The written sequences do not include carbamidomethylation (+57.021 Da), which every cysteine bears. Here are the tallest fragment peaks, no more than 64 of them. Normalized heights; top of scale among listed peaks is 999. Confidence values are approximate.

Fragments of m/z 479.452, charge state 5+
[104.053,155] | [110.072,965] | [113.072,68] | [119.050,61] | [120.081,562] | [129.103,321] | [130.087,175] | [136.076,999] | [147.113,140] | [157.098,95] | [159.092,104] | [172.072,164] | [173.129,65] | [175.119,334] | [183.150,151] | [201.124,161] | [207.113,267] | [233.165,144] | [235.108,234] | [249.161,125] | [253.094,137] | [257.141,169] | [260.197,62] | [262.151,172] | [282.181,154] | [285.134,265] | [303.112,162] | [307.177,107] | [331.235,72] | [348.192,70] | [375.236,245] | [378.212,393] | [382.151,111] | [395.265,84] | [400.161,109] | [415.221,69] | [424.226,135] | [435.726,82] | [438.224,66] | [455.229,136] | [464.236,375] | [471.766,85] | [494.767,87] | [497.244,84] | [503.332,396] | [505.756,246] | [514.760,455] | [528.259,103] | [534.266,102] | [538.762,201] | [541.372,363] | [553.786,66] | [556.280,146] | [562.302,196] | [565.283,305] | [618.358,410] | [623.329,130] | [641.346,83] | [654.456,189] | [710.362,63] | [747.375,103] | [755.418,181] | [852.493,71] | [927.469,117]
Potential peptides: {"HFDKLSFLYLTTGDHDKLSR": "99%"}
Molecular formula: C109H165N29O32
Monoisotopic mass: 2392.2175 Da
Share of listed intensity explained: 69%
Bonds covered: 16 of 19
Protein: Coatomer subunit alpha (NCU10066, Q7S028)
Species: Neurospora crassa
Neutral mass: 2392.224 Da
Labelled peaks: 136.076 [imm Y] | 110.072 [imm H] | 120.081 [imm F] | 514.760 [y9++] | 618.358 [y5] | 503.332 [y4] | 378.212 [y6++] | 464.236 [y8++] | 175.119 [y1] | 565.283 [y10++] | 207.113 [internal-SF-CO] | 285.134 [b2] | 505.756 [y9-H2O++] | 375.236 [y3] | 235.108 [internal-SF] | 755.418 [y6] | 262.151 [y2] | 257.141 [a2] | 201.124 [internal-LS] | 556.280 [y10-H2O++] | 253.094 [internal-DH] | 455.229 [y8-H2O++] | 424.226 [internal-FLY] | 623.329 [b5-H2O] | 927.469 [y8] | 382.151 [b3-H2O] | 400.161 [b3] | 528.259 [b4] | 494.767 [b8++] | 641.346 [b5] | 435.726 [y7++] | 348.192 [internal-LSF] | 438.224 [b7++] | 173.129 [internal-LS-CO] | 710.362 [b6-H2O]

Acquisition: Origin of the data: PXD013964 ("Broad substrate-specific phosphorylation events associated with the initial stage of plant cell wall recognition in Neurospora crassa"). The sample was sourced from Neurospora crassa. Sample conditions: strain: FGSC 2489; genotype: wild type; medium: Vogel's salts, pre-grown on 2% sucrose; treatment: D-galacturonic acid + L-rhamnose; dose: 1 mM each; time: 2 minute. Peptides were produced with trypsin as the protease. MS used: Q Exactive.